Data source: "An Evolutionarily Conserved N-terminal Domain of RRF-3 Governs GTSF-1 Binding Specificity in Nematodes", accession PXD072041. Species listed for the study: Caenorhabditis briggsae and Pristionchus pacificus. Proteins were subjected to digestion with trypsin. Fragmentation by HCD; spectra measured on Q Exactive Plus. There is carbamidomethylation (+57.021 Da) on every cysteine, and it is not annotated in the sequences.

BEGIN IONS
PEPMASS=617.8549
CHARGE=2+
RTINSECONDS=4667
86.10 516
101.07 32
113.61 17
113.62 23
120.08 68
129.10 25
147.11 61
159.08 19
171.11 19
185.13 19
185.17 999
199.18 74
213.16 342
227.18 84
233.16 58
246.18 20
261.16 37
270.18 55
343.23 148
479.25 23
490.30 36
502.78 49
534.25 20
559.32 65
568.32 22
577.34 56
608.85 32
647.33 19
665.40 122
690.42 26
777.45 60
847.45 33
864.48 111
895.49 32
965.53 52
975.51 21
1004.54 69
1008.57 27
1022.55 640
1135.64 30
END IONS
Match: VIGTSSISFPVK
Conf.: confident
PTMs: none
Precursor mass error: -1.3 ppm
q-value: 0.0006
Order taken from the database: none
Matched peaks: 86.10 = L/I immonium, 120.08 = F immonium, 129.10 = y1-H2O, 147.11 = y1, 159.08 = GT internal, 171.11 = IG internal, 185.17 = a2, 213.16 = b2, 246.18 = y2, 270.18 = b3, 343.23 = y3, 490.30 = y4, 502.78 = y10-H2O²⁺, 559.32 = y5-H2O, 568.32 = y11²⁺, 577.34 = y5, 608.85 = precursor-H2O²⁺, 690.42 = y6, 777.45 = y7, 847.45 = y8-NH3, 864.48 = y8, 965.53 = y9, 1004.54 = y10-H2O, 1022.55 = y10, 1135.64 = y11